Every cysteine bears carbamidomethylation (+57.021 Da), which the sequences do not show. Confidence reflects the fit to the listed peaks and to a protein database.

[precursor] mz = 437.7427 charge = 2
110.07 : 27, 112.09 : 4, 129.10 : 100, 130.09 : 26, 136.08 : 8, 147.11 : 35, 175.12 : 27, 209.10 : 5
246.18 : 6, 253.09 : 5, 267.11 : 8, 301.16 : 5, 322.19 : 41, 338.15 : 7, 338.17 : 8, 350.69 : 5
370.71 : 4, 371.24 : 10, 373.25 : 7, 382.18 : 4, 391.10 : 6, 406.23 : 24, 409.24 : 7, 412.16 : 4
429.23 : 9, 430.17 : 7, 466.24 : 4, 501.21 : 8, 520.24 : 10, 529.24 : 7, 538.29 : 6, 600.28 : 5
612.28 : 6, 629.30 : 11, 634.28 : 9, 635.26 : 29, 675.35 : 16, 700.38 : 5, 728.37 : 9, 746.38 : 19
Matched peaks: 110.07 [immonium H], 129.10 [y1-H2O], 130.09 [y1-NH3], 136.08 [immonium Y], 147.11 [y1], 246.18 [y2], 338.15 [AHE internal], 338.17 [y5++], 409.24 [y3], 412.16 [HEY-H2O internal], 429.23 [precursor-NH3++], 430.17 [HEY internal], 466.24 [b4], 501.21 [AHEY internal], 529.24 [HEYV internal], 538.29 [y4], 612.28 [b5-NH3], 629.30 [b5], 675.35 [y5], 700.38 [a6], 728.37 [b6], 746.38 [y6]
First choice: KAHEYVK
Est. probability: 0.99
Molecular formula: C40H63N11O11
Matched intensity: 62%
Backbone bonds with an ion: 6 of 6
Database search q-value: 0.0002
Precursor neutral mass: 873.471 Da
Order not fixed by the main ion series: none

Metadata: Digestion enzyme: trypsin. Run on Orbitrap Exploris 480, fragmented with HCD.